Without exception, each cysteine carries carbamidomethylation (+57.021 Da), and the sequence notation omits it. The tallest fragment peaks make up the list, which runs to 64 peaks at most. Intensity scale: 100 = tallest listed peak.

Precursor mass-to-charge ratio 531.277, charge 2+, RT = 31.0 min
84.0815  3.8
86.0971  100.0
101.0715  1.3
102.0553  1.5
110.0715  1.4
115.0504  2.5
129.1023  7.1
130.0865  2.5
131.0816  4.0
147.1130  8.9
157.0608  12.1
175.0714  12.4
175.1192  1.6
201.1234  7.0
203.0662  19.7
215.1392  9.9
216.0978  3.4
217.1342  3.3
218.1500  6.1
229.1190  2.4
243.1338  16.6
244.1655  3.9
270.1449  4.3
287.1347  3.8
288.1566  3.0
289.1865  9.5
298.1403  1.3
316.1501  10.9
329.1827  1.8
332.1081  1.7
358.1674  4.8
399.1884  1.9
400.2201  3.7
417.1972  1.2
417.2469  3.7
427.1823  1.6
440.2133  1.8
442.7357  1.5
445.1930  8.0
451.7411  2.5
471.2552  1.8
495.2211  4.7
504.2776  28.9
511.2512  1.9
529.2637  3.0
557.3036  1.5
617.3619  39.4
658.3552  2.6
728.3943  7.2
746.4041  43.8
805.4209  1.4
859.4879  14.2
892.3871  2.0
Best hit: SDIEISQAAK (prob. 99%)
PTMs: none; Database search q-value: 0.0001; Measured neutral mass: 1060.539 Da
Peak labels:
147.11: y1
218.15: y2
289.19: y3
417.25: y4
504.28: y5
617.36: y6
746.40: y7
859.49: y8
203.07: b2
316.15: b3
445.19: b4
129.10: y1-18
130.09: y1-17
201.12: y2-17
400.22: y4-17
728.39: y7-18
298.14: b3-18
427.18: b4-18
175.07: a2
288.16: a3
417.20: a4
215.14: IE-28 internal
216.10: SQ internal
229.12: DI internal
243.13: IE internal
287.13: SQA internal
329.18: ISQ internal
84.08: K-17 immonium
86.10: L/I immonium
101.07: Q immonium
102.06: E immonium

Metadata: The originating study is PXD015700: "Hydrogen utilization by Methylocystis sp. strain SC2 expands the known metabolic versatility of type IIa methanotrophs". Organism: Methylocystis hydrogenophila. Recorded for this sample: strain: SC2; material: cells. The enzyme used for digestion was trypsin. Analysis was carried out on Q Exactive.